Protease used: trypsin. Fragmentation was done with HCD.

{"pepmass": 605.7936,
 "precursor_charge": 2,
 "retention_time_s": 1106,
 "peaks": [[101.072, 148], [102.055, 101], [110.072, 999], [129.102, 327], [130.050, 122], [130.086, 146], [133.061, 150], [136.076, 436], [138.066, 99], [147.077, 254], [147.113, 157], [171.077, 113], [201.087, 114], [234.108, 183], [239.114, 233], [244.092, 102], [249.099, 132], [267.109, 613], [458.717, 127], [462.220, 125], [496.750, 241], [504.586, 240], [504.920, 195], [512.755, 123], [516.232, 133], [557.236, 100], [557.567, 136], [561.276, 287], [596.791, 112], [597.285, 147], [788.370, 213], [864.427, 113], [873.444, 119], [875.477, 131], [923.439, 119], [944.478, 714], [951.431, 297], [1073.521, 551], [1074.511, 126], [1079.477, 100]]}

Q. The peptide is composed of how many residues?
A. The peptide has 10 residues.

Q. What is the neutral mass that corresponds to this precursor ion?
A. Mass (neutral) 1209.573 Da, computed as (m/z − 1.00728) × 2.

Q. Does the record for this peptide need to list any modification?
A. No modifications to list.

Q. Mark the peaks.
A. 873.44: y7+ | 944.48: y8+ +A | 1073.52: y9+ +E | 267.11: b2+ +HE | 864.43: b7+ | 496.75: b8++ +Q | 561.28: b9++ +E | 201.09: y2-H2O+ | 249.10: b2-H2O+ | 239.11: a2+ | 596.79: parent-H2O++ | 597.29: parent-NH3++ | 101.07: imm. Q | 102.06: imm. E | 110.07: imm. H

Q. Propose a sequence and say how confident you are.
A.
#1 HEAQRLEQEA (0.99)

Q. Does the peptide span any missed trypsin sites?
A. The chain stayed uncut after R5, which makes 1.

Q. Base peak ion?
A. You are looking at imm. H at m/z 110.072, which corresponds to the immonium ion of histidine.